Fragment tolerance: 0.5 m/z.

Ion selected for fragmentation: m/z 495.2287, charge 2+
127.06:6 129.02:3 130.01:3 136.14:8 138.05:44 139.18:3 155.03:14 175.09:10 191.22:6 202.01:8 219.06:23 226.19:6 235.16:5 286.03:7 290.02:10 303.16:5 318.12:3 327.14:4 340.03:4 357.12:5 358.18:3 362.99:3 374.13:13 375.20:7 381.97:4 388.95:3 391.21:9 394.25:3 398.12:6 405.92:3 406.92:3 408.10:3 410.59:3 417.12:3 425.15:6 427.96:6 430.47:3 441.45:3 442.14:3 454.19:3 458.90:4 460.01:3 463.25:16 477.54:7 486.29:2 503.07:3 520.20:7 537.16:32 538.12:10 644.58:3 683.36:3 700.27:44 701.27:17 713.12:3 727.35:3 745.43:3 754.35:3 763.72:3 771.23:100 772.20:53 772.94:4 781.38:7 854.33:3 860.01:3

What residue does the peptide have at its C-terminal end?
R = arginine.

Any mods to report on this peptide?
Yes. Present: oxidation on M2.

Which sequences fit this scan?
{"AM(ox)AYYAQR": "99%"}

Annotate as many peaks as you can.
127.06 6 ?
129.02 3 ?
130.01 3 ?
136.14 8 immonium Y
138.05 44 ?
139.18 3 ?
155.03 14 ?
175.09 10 y1
191.22 6 ?
202.01 8 b2-NH3
219.06 23 b2
226.19 6 ?
235.16 5 ?
286.03 7 y2-NH3
290.02 10 b3
303.16 5 y2
318.12 3 ?
327.14 4 ?
340.03 4 ?
357.12 5 y3-NH3
358.18 3 ?
362.99 3 ?
374.13 13 y3
375.20 7 ?
381.97 4 ?
388.95 3 ?
391.21 9 ?
394.25 3 ?
398.12 6 ?
405.92 3 ?
406.92 3 ?
408.10 3 ?
410.59 3 ?
417.12 3 ?
425.15 6 a4
427.96 6 ?
430.47 3 ?
441.45 3 ?
442.14 3 ?
454.19 3 ?
458.90 4 ?
460.01 3 ?
463.25 16 ?
477.54 7 ?
486.29 2 ?
503.07 3 ?
520.20 7 y4-NH3
537.16 32 y4
538.12 10 y4 13C
644.58 3 ?
683.36 3 ?
700.27 44 y5
701.27 17 y5 13C
713.12 3 ?
727.35 3 ?
745.43 3 ?
754.35 3 y6-NH3
763.72 3 ?
771.23 100 y6
772.20 53 y6 13C
772.94 4 ?
781.38 7 ?
854.33 3 ?
860.01 3 ?

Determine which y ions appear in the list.
y1, y2, y3, y4, y5 and y6.